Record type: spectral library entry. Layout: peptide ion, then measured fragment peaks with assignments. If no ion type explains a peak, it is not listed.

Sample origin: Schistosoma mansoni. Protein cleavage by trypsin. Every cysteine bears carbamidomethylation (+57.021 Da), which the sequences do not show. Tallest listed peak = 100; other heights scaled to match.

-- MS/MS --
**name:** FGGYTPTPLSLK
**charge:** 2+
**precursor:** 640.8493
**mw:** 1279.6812
Ion m/z,Intensity,annotation
120.081,100,imm. F
129.102,43,y1-H2O
130.086,21,y1-NH3
136.076,55,imm. Y
147.113,27,y1
177.102,7,a2
205.097,20,b2
260.196,9,y2
262.117,22,b3
280.166,5,PLS-H2O internal
298.176,9,PLS internal
347.228,11,y3
557.365,35,y5
755.465,21,y7
856.518,6,y8
ID confidence: 99%

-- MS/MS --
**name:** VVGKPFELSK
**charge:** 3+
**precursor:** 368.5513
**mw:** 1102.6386
Ion m/z,Intensity,annotation
84.045,6,imm. E-H2O
84.081,42,imm. K-NH3
86.097,70,imm. L/I
102.055,3,imm. E
120.081,22,imm. F
129.102,100,y1-H2O
130.086,15,y1-NH3
147.113,24,y1
171.149,16,a2
234.144,7,y2
347.229,6,y3
374.171,22,PFE internal
458.257,3,y4-H2O
476.276,8,y4
487.254,7,PFEL internal
574.286,2,PFELS internal
623.343,12,y5
720.391,31,y6
ID confidence: 90%

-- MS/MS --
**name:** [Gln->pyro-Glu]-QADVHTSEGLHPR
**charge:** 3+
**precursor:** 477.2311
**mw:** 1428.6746
Ion m/z,Intensity,annotation
101.071,3,imm. Q
102.055,8,imm. E
110.071,100,imm. H
112.087,3,imm. R-NH3
155.081,10,a2
175.118,38,y1
237.134,4,VH internal
239.113,5,HT internal
254.160,3,y2-H2O
255.144,7,y2-NH3
272.171,50,y2
298.101,4,b3
409.230,36,y3
506.235,7,a5
522.317,3,y4
534.229,13,b5
579.336,19,y5
635.277,7,b6
704.297,5,b7-H2O
708.376,7,y6
795.409,12,y7
890.361,4,b9-H2O
896.454,13,y8
908.369,10,b9
1015.501,17,y9-H2O
1033.511,3,y9
ID confidence: 99%